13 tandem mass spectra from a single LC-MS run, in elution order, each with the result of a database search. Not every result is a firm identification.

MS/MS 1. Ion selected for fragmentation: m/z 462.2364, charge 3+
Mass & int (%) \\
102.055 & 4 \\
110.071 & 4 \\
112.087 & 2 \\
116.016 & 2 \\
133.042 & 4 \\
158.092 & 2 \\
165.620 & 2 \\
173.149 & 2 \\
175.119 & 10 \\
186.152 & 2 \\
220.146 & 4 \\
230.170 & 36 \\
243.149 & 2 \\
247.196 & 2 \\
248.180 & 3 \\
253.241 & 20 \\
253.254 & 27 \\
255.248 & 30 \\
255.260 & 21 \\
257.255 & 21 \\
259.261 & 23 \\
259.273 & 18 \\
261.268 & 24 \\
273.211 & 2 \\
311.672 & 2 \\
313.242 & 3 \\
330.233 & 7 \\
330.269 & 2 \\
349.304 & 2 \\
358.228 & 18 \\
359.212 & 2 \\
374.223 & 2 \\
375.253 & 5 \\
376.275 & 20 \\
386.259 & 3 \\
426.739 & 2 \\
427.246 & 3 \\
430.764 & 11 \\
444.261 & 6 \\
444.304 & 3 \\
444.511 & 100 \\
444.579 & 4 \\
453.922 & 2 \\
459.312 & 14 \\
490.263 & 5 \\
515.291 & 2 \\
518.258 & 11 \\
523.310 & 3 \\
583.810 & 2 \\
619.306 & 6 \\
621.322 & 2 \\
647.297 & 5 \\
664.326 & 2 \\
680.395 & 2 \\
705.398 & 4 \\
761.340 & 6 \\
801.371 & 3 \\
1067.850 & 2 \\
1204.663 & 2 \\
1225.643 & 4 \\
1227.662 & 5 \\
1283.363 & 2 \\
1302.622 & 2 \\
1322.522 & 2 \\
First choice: none found

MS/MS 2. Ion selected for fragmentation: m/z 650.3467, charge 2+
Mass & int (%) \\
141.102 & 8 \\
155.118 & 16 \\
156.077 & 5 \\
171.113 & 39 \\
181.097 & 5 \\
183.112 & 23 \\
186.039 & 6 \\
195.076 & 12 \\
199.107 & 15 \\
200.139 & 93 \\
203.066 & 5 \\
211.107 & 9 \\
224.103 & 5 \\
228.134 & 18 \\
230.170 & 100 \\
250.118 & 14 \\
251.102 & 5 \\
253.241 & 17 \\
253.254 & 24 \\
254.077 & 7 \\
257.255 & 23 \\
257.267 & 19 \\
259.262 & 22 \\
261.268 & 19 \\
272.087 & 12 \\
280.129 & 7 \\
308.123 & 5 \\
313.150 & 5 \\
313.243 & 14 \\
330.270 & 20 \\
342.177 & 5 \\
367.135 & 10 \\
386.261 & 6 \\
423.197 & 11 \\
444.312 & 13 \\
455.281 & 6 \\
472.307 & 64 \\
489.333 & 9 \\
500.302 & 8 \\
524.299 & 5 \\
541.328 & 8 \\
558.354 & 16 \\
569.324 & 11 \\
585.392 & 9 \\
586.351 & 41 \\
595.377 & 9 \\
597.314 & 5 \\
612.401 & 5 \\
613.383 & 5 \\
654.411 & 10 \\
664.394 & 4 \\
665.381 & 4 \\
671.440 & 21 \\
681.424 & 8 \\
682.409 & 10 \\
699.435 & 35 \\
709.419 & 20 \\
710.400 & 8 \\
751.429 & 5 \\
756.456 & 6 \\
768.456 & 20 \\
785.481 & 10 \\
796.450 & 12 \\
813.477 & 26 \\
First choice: unassigned

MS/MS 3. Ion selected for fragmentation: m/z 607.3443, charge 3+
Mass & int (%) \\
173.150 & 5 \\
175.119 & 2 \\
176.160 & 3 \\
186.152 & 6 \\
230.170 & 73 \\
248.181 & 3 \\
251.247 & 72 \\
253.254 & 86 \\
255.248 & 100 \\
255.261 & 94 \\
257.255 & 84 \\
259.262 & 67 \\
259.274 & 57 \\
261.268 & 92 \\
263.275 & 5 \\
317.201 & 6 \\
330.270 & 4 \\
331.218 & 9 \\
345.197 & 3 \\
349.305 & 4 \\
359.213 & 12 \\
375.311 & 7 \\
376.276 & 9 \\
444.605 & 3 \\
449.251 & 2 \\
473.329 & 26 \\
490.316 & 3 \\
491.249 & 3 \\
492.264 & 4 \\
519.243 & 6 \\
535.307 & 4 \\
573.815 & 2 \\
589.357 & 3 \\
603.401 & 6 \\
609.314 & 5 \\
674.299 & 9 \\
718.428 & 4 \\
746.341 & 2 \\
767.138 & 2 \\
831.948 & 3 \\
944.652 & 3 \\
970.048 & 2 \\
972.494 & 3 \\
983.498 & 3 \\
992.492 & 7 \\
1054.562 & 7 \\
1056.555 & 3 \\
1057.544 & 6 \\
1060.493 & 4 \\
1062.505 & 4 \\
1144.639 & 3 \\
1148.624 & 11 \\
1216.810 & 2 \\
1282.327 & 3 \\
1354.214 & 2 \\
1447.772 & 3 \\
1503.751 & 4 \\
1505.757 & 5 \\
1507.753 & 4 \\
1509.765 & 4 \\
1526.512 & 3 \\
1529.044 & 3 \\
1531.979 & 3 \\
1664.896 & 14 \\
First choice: (+229.16)-EC(+57.02)PEK(+229.16)DINK(+229.16)
Est. probability: 85%
Not ruled out: other [15%]
Modifications: a TMT 6/10/11-plex tag on the N-terminus, carbamidomethylation on C2, a TMT 6/10/11-plex tag on K5 and a TMT 6/10/11-plex tag on K9
Error: -0.4 ppm
Protein match: Meiosis expressed gene 1 protein homolog (MGAL_10B068831, A0A8B6G0M6)
Order taken from the database: P3-K5
Annotated peaks:
230.170  intact tag
331.218  a1
359.213  b1
376.276  y1
490.316  y2
491.249  a2
519.243  b2
603.401  y3
609.314  b6²⁺
718.428  y4

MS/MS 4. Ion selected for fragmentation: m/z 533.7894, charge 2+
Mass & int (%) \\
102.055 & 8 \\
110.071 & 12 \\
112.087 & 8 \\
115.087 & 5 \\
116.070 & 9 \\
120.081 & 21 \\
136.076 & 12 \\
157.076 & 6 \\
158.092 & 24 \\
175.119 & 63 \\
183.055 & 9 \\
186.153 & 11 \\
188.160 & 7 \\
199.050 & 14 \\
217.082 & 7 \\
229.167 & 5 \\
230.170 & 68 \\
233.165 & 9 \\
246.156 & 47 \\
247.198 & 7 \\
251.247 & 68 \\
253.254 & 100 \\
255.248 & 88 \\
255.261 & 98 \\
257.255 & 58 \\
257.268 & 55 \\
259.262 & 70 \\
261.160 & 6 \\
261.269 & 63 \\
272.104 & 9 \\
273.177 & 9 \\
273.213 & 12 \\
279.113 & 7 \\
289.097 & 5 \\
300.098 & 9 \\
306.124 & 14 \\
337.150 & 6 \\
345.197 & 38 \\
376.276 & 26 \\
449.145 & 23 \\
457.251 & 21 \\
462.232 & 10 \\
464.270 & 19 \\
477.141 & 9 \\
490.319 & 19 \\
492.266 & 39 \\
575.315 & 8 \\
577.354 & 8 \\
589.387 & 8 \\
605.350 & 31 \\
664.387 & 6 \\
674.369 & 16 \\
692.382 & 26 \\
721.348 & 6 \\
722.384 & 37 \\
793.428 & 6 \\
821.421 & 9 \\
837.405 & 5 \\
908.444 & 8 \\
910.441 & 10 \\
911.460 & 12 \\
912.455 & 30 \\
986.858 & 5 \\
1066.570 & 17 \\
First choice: (+229.16)-DFISEAR
Est. probability: 85%
Not ruled out: other [15%]
Modifications: a TMT 6/10/11-plex tag on the N-terminus
Error: -1.4 ppm
Protein match: Signal transducing adaptor molecule (MGAL_10B079229, A0A8B6E4U7)
Order taken from the database: none
Annotated peaks:
102.055  immonium E
112.087  immonium R-NH3
120.081  immonium F
158.092  y1-NH3
175.119  y1
230.170  intact tag
246.156  y2
345.197  b1
462.232  y4
464.270  a2
492.266  b2
575.315  y5
577.354  a3
605.350  b3
664.387  a4
674.369  b4-H2O
692.382  b4
722.384  y6
793.428  a5
821.421  b5
1066.570  prec

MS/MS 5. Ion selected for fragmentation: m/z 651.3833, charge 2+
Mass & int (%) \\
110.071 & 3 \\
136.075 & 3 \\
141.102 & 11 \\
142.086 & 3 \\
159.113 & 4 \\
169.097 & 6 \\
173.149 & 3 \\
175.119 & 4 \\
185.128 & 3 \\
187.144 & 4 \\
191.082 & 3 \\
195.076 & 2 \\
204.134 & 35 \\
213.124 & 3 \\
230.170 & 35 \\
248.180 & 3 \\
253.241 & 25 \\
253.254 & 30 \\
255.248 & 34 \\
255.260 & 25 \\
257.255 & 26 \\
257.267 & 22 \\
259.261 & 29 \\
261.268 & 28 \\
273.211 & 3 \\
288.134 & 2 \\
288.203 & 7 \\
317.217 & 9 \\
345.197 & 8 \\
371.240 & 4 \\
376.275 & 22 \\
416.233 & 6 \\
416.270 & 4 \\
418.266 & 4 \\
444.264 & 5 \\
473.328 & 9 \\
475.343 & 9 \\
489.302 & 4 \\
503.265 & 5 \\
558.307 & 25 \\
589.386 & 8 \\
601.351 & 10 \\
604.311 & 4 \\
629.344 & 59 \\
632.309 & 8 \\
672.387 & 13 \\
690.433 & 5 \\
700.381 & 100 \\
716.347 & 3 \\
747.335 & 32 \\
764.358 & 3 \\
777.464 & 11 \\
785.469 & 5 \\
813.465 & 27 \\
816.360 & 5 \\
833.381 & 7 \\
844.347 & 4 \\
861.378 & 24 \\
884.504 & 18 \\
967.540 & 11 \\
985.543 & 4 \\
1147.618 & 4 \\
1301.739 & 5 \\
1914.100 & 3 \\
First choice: unassigned

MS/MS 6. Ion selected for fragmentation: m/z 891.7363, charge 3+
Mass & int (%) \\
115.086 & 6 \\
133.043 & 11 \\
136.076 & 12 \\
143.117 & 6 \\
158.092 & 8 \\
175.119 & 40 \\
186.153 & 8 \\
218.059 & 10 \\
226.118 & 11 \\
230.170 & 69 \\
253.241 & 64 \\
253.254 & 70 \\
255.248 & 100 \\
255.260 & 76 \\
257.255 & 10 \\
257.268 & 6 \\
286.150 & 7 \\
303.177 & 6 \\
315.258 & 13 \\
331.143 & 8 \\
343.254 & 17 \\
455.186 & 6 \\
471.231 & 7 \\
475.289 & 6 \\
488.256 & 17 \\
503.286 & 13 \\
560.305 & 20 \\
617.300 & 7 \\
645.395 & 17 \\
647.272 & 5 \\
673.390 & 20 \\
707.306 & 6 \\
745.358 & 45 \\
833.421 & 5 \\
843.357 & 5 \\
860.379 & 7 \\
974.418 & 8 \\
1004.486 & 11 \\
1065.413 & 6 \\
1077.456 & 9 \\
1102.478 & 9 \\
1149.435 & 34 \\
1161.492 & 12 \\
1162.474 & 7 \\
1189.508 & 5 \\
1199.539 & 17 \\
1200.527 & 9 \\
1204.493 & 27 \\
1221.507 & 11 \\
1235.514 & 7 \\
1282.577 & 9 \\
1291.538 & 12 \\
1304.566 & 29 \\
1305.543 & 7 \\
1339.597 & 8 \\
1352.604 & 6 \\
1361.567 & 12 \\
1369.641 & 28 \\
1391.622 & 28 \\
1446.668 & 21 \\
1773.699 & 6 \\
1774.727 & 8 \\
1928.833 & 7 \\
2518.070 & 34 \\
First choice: no peptide assigned

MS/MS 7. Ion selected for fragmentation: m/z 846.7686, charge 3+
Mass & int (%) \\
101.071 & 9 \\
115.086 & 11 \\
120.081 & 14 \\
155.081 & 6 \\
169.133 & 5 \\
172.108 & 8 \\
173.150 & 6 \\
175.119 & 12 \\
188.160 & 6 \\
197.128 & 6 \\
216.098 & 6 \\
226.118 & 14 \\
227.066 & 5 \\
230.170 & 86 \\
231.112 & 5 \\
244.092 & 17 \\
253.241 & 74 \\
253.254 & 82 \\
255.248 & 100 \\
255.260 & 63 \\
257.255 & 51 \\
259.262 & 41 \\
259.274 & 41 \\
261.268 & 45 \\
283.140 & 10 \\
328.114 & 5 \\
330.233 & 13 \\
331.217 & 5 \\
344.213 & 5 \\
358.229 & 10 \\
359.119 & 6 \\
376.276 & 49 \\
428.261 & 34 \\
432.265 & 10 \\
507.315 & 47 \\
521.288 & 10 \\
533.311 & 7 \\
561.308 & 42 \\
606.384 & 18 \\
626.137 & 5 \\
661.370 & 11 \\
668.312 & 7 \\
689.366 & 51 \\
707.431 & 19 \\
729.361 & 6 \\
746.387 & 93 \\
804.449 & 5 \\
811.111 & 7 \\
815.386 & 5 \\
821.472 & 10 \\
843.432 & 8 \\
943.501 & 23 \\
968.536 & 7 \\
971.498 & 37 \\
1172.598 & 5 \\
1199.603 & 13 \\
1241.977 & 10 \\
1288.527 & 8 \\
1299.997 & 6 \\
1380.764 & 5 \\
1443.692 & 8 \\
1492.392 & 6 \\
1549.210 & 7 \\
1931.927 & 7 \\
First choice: none found

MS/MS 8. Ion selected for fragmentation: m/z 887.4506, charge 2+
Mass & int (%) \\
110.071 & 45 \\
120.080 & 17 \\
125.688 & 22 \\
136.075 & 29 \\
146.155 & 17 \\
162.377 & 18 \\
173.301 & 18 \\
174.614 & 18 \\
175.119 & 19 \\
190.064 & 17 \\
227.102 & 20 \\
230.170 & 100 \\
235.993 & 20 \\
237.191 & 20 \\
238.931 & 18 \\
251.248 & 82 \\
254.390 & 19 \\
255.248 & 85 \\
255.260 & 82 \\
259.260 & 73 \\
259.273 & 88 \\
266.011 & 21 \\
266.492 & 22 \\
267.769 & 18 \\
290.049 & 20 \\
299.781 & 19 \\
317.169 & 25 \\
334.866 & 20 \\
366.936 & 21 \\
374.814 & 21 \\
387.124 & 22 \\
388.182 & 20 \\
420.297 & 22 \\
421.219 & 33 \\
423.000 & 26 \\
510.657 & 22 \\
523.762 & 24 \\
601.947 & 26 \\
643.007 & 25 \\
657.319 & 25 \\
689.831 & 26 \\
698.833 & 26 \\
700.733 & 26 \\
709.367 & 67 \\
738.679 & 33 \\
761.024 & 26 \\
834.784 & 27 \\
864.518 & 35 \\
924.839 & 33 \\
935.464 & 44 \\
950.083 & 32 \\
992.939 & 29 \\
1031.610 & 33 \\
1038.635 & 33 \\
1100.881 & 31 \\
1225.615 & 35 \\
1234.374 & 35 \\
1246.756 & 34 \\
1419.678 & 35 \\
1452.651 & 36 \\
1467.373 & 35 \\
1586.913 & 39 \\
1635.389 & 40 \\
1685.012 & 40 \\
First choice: no confident match

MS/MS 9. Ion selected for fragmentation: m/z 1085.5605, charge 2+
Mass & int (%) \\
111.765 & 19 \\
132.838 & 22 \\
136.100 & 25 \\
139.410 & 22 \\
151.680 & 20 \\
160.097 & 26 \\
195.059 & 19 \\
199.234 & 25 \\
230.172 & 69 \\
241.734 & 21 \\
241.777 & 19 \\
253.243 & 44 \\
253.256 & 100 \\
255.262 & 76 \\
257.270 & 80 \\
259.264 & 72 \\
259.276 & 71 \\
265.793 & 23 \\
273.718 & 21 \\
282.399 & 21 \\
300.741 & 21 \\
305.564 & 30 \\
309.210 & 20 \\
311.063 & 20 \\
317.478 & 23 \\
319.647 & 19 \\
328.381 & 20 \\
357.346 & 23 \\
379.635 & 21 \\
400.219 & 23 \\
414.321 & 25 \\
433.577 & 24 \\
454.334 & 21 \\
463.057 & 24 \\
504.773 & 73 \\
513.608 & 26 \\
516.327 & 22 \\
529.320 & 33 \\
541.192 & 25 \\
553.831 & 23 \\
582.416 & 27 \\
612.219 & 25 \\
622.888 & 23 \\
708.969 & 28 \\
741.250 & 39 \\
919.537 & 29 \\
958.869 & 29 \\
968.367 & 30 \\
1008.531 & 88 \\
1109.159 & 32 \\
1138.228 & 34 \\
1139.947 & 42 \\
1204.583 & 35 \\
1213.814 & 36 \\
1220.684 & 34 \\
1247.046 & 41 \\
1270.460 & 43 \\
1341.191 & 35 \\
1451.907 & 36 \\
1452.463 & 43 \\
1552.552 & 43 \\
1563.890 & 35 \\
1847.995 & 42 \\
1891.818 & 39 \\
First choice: unassigned

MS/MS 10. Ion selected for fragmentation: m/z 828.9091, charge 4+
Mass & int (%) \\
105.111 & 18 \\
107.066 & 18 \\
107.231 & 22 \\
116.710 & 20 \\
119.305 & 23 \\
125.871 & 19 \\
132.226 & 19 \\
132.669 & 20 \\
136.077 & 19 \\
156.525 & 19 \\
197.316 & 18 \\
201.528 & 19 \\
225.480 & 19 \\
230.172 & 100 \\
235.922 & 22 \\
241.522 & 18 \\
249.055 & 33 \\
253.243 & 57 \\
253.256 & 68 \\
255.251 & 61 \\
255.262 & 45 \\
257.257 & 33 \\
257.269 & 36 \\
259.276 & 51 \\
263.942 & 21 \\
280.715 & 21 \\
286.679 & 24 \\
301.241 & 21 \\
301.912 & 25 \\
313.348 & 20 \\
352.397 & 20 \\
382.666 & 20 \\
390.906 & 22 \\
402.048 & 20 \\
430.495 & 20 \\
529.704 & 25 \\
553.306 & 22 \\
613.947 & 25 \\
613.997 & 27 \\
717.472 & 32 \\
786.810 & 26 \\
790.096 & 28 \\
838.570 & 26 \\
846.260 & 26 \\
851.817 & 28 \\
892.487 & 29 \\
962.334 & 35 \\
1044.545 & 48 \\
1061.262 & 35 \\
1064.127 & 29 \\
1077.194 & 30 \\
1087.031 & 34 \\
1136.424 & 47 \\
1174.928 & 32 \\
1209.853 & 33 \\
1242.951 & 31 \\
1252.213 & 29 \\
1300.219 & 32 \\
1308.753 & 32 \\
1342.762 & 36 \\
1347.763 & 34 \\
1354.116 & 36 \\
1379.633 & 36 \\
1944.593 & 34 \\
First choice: no peptide assigned

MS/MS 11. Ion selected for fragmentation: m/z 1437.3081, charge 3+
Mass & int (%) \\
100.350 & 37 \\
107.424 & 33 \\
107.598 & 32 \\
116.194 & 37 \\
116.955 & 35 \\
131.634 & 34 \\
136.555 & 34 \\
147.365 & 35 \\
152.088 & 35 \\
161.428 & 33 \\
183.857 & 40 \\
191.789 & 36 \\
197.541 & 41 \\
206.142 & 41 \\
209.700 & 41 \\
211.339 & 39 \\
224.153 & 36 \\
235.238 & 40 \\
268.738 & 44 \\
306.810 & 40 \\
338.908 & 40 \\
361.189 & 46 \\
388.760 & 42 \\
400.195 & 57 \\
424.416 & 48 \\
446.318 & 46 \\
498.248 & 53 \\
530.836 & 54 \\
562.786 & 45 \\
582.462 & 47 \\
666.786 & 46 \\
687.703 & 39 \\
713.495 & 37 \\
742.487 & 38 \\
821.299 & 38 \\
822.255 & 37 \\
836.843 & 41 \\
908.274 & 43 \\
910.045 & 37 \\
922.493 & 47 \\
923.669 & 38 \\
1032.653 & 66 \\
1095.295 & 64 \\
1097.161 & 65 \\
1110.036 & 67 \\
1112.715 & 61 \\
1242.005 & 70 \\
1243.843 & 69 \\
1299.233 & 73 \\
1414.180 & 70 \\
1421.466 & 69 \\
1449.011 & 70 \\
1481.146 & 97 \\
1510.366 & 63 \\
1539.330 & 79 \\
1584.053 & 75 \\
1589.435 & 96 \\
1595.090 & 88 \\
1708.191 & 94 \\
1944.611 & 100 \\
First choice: (+229.16)-EC(+57.02)TDC(+57.02)RAVQYC(+57.02)TQAC(+57.02)YDK(+229.16)DSQSHAMYC(+57.02)SK(+229.16)
Est. probability: 60%
Not ruled out: other [40%]
Annotated peaks:
666.786  b9-NH3²⁺
836.843  b11²⁺
1481.146  y20²⁺

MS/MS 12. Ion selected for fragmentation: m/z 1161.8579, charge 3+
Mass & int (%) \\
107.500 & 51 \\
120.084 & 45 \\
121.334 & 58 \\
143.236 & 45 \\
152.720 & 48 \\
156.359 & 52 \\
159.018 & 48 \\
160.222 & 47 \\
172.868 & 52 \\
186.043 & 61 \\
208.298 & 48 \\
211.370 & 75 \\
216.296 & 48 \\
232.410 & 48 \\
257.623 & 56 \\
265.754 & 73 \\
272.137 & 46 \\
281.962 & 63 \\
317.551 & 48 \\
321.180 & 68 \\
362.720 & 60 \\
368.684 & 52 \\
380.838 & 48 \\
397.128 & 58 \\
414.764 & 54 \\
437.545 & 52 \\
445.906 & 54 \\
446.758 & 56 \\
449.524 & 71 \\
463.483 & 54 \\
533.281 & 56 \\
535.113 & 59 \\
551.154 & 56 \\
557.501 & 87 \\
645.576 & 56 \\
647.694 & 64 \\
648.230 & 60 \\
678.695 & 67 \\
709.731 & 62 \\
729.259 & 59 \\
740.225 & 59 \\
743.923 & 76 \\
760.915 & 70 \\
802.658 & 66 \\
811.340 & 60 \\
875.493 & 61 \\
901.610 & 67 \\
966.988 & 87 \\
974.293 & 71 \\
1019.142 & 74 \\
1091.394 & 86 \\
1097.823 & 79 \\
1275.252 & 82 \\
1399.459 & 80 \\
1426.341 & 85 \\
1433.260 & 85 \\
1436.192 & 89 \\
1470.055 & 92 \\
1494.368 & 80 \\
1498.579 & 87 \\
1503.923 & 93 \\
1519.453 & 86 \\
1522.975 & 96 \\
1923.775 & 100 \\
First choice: (+42.01)-M(+15.99)SC(+57.02)NVSNTDQFTIEYDNDVDLDK(+229.16)VSMR
Est. probability: 50%
Not ruled out: (+229.16)-C(+57.02)NESGHMAREC(+57.02)PNAEQGGGGGRSGNC(+57.02)FK(+229.16) at M+1 [10%]; (+42.01)-MSC(+57.02)NVSNTDQFTIEYDNDVDLDK(+229.16)VSM(+15.99)R [5%]; other [35%]
Annotated peaks, assuming the first:
551.154  b4
760.915  y11²⁺

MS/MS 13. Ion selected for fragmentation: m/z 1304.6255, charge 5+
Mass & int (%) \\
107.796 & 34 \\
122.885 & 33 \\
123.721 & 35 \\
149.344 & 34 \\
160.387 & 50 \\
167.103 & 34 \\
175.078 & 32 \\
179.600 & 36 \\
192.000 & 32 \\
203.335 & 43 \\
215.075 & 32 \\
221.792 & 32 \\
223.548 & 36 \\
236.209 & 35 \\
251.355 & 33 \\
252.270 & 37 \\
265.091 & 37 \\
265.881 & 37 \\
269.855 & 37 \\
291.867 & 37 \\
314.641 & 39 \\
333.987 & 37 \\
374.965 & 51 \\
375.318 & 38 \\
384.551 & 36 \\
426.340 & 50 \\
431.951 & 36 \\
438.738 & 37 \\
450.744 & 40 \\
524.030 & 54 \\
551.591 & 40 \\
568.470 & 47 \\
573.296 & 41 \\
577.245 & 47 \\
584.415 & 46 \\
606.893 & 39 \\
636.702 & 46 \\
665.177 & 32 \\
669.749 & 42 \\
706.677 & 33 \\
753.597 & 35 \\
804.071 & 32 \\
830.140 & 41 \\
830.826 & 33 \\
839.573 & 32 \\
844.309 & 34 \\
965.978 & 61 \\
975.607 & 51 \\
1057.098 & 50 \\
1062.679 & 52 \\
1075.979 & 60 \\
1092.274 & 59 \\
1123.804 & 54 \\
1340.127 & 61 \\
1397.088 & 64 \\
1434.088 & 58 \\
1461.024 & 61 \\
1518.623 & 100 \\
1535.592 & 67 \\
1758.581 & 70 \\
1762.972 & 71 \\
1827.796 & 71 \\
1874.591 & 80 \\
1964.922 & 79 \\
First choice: unknown

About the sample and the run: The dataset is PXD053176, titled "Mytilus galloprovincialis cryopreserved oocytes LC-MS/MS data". The sample was taken from Mytilus galloprovincialis. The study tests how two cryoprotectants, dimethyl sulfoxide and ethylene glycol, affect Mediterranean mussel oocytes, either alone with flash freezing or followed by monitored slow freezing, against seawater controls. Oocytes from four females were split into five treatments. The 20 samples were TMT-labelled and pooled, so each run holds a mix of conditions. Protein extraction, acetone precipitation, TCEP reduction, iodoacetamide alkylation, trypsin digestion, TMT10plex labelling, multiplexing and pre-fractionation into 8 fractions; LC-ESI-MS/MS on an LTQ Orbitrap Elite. Experimental condition: material: oocytes; multiplexed conditions: seawater control, DMSO 1.5 M, ethylene glycol 1.5 M, each cryoprotectant with flash freezing or monitored slow freezing; fraction: 3. Protease used: trypsin. Measurements were performed with LTQ Orbitrap Elite as the instrument.